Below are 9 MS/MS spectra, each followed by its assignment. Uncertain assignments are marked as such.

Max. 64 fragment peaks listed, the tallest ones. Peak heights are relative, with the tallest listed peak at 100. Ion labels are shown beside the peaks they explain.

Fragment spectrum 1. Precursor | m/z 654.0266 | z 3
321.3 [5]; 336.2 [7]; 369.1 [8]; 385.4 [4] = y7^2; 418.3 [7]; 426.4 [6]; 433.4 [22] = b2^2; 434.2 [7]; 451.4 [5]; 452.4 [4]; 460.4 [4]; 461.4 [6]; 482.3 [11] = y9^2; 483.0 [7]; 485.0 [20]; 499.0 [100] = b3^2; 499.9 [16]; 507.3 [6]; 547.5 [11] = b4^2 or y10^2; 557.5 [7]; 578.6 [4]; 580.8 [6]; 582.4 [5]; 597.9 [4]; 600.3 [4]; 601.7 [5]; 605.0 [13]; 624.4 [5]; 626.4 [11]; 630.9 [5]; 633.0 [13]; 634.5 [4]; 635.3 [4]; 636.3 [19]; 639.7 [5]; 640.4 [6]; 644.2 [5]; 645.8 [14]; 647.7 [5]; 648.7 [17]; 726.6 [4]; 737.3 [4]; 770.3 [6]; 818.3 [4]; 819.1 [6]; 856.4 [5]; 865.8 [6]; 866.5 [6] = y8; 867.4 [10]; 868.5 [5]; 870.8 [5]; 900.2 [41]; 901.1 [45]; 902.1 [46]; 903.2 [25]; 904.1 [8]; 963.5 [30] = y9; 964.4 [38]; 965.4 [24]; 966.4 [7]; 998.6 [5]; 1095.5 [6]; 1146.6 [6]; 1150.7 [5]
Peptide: [TMTpro]-K[TMTpro]QMPPPPPC[Methylthio]PGR via the M+1 peak (high, 90%)
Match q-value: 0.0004

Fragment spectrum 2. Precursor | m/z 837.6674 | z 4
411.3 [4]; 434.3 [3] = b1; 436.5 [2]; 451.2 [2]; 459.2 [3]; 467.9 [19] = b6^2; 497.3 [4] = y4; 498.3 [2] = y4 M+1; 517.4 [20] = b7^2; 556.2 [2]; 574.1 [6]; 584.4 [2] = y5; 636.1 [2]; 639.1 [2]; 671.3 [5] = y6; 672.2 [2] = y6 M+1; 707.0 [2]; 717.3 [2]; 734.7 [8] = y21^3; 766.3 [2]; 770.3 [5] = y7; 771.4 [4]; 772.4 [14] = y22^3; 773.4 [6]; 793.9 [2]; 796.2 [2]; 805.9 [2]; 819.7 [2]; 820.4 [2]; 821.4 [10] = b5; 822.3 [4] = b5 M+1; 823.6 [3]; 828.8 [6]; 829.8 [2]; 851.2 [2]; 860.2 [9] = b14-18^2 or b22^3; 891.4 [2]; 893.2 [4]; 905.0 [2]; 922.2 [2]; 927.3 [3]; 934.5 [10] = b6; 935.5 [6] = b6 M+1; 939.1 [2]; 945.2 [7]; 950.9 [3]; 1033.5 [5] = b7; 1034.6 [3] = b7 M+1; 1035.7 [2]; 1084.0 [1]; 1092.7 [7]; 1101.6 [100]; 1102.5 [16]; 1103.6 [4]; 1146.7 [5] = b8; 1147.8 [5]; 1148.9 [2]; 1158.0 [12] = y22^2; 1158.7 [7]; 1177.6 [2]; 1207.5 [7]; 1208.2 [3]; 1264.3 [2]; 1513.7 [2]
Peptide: [TMTpro]-ESDGQLVLPSTPAHTHSDEDGVVSSPPQR via the M+1 peak (low, 55%) / [TMTpro]-ESDGQLVLPSTPAHTHSDEDGVVSSPPQ[Deamidated]R (very low, 5%)
The 1 Da shift has two readings: isotope or deamidation.

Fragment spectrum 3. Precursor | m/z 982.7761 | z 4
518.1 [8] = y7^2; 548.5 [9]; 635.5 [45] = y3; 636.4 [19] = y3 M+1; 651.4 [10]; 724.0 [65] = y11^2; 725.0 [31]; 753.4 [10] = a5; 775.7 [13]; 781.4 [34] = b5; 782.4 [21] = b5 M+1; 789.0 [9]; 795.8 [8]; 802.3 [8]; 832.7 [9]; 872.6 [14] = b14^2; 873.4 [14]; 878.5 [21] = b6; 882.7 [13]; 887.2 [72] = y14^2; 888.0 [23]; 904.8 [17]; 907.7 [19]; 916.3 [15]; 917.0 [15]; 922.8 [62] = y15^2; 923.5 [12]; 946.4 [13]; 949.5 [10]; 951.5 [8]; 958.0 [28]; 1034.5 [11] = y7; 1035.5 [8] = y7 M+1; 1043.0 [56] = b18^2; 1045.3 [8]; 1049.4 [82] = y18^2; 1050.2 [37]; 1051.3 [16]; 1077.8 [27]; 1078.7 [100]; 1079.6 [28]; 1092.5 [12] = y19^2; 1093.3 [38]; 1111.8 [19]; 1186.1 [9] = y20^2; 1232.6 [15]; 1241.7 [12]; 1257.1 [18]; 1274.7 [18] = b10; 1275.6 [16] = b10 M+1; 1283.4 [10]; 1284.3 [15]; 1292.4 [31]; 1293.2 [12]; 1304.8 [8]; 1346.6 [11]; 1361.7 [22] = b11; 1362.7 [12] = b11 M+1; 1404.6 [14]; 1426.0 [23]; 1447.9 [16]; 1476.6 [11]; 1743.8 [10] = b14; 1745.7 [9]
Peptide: [TMTpro]-SSSSQPVTPVSPVWSPGVAPTQPPAFPTSNPSK[TMTpro] via the M+1 peak (moderate, 65%) / [TMTpro]-SSSSQPVTPVSPVWSPGVAPTQ[Deamidated]PPAFPTSNPSK[TMTpro] (very low, 10%) / [TMTpro]-SSSSQ[Deamidated]PVTPVSPVWSPGVAPTQPPAFPTSNPSK[TMTpro] (very low, 5%)

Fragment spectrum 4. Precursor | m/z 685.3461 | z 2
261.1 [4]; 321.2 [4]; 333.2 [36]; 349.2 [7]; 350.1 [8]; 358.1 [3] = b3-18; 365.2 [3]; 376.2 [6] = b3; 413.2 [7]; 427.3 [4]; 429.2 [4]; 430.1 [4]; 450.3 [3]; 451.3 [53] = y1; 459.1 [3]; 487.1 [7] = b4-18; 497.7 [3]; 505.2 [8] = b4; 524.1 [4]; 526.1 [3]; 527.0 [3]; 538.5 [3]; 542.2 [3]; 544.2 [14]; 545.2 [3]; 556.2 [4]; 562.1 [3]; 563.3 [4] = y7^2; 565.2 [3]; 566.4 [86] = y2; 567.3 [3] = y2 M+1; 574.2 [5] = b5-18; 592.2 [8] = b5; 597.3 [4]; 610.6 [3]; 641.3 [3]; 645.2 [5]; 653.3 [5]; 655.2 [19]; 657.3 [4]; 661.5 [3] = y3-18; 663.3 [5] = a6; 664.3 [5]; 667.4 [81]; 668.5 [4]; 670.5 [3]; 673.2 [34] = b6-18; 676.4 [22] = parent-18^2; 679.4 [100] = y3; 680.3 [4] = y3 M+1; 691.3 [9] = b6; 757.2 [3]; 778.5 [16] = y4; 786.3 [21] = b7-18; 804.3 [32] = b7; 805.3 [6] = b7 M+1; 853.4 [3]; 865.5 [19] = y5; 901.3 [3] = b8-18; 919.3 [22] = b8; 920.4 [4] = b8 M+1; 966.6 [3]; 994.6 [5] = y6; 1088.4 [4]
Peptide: EDMESVLDK[TMTpro] (very high, 99%)
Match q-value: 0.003

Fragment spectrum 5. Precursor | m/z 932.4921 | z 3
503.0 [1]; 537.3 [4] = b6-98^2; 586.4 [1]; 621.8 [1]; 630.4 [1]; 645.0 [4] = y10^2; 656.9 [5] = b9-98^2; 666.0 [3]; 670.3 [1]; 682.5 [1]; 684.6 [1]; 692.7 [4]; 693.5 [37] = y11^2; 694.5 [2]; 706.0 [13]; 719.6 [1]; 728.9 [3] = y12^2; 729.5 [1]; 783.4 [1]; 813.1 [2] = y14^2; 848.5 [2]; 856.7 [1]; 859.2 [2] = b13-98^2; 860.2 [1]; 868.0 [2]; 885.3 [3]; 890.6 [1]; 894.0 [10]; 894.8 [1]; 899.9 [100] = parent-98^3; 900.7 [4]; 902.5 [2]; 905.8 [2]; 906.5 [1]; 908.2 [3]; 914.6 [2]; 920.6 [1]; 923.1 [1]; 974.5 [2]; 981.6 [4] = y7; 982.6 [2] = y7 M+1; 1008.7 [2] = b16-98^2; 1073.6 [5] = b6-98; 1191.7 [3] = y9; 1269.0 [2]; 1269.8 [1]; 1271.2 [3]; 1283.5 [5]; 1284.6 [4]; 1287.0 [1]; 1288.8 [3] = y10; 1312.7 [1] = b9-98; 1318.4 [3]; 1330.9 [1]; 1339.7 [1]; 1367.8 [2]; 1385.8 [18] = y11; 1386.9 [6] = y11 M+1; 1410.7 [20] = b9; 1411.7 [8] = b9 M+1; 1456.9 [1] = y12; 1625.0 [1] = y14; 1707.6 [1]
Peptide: [TMTpro]-REEERS[Phospho]PAAPPPLPTTSSGK[TMTpro] (high, 85%)
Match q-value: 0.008

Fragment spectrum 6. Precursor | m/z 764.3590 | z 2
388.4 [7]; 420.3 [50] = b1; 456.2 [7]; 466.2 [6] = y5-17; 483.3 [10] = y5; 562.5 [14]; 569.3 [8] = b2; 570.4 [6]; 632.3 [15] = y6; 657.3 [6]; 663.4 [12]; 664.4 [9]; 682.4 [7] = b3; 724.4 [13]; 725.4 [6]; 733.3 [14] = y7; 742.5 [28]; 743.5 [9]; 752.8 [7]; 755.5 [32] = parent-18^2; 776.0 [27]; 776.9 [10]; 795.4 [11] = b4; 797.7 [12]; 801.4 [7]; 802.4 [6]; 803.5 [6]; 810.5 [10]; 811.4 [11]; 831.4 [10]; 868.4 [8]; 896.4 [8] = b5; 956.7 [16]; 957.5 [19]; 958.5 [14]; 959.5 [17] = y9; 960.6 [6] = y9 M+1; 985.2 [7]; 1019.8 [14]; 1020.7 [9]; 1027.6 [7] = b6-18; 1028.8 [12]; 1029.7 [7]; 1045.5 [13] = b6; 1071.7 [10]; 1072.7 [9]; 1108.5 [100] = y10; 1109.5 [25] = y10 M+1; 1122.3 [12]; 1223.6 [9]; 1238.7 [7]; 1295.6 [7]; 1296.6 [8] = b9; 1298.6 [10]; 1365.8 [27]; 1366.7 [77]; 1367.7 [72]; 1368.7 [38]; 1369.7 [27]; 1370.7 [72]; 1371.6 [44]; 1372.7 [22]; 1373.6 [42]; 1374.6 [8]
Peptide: [TMTpro]-N[Deamidated]C[Methylthio]LLTC[Methylthio]PGPGR (very high, 99%)
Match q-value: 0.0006

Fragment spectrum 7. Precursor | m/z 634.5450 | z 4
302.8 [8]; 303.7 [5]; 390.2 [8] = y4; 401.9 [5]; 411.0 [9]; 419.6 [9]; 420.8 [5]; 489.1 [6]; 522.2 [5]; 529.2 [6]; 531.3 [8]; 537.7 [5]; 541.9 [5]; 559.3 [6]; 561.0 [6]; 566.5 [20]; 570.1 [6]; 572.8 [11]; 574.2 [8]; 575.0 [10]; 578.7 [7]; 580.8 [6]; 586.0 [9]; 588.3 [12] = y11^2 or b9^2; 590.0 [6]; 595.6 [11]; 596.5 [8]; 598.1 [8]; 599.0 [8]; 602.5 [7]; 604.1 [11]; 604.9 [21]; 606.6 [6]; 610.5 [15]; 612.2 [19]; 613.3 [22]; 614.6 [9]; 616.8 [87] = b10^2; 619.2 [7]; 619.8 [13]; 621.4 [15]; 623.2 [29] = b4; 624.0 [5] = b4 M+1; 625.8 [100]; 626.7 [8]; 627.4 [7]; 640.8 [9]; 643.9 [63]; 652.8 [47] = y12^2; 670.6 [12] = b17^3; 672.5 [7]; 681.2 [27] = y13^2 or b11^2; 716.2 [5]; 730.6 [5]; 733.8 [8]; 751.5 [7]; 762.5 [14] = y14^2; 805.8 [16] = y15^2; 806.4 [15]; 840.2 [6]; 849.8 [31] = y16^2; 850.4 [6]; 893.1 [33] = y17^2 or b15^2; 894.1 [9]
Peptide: [TMTpro]-SSSGQSSSYGQHESASHHASGR (very high, 99%)
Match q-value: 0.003; Cleavage: one end was not made by the enzyme

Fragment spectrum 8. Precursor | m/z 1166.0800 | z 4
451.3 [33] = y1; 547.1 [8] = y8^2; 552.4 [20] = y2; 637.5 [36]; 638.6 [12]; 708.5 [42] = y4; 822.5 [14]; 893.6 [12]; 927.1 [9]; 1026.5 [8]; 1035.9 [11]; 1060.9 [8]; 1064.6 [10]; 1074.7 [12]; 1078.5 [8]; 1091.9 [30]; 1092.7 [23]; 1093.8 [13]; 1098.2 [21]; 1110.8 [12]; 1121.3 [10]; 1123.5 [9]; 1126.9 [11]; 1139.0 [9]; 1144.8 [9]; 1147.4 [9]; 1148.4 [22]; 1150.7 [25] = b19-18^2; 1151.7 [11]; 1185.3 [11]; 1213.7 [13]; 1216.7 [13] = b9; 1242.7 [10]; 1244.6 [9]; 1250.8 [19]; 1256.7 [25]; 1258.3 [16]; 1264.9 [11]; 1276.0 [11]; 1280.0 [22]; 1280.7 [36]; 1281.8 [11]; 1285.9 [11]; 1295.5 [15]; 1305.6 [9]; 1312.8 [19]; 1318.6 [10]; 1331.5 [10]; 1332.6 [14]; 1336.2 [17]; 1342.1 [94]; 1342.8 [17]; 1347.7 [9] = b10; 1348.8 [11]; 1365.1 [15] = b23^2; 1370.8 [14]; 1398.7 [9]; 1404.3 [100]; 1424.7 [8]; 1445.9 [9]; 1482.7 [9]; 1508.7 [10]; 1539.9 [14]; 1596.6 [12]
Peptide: [TMTpro]-NLTNGLNANMGFQTSGFN[Deamidated]MPVNTNQNFYSSPSTVGVTK[TMTpro] (very low, 15%) / [TMTpro]-NLTN[Deamidated]GLNANMGFQTSGFNMPVNTNQNFYSSPSTVGVTK[TMTpro] (very low, 10%) / [TMTpro]-NLTNGLNANMGFQTSGFNMPVN[Deamidated]TNQNFYSSPSTVGVTK[TMTpro] (very low, 10%) / [TMTpro]-NLTNGLNANMGFQTSGFNMPVNTNQN[Deamidated]FYSSPSTVGVTK[TMTpro] (very low, 5%)

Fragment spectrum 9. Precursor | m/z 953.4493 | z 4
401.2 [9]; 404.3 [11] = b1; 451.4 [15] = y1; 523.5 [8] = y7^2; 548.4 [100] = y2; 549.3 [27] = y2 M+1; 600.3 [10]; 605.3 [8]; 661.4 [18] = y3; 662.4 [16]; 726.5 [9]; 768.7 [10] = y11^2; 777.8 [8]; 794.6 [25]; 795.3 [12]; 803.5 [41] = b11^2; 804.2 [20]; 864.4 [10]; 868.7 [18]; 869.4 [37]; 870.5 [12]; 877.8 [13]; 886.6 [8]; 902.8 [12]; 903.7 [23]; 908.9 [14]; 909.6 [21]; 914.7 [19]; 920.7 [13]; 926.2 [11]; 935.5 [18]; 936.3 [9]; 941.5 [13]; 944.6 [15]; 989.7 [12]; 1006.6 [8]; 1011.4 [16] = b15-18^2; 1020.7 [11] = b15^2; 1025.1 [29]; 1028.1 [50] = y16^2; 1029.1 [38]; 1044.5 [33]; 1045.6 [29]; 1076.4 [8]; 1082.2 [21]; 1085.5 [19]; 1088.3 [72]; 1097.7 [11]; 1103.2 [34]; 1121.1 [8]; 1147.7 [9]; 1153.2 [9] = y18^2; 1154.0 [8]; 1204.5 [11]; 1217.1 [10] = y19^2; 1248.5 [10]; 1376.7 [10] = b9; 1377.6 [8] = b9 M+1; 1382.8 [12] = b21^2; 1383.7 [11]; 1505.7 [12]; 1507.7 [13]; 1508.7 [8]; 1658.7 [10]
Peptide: [TMTpro]-VPDDEEEEEQTC[Methylthio]PSTFSEEMTPTSVIPK[TMTpro] via the M+2 peak (high, 90%)
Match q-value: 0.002

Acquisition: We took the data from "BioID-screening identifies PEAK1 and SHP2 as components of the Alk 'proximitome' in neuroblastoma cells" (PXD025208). Organism of origin: Homo sapiens. The study used BioID proximity labelling to identify proteins near the receptor tyrosine kinase ALK in neuroblastoma cells. Cells expressing inducible ALK-BirA* fusions were stimulated with ALKAL ligands with or without the ALK inhibitor lorlatinib. Biotinylated proteins were pulled down and quantified by TMT multiplexing. The sample: strain: neuroblastoma cell line expressing inducible ALK-BirA*; material: cells; extract: streptavidin pull-down of biotinylated proteins. Digested with trypsin. Instrument: Orbitrap Fusion Lumos (fragmentation by CID). MS2 resolution: low (0.5 m/z tolerance).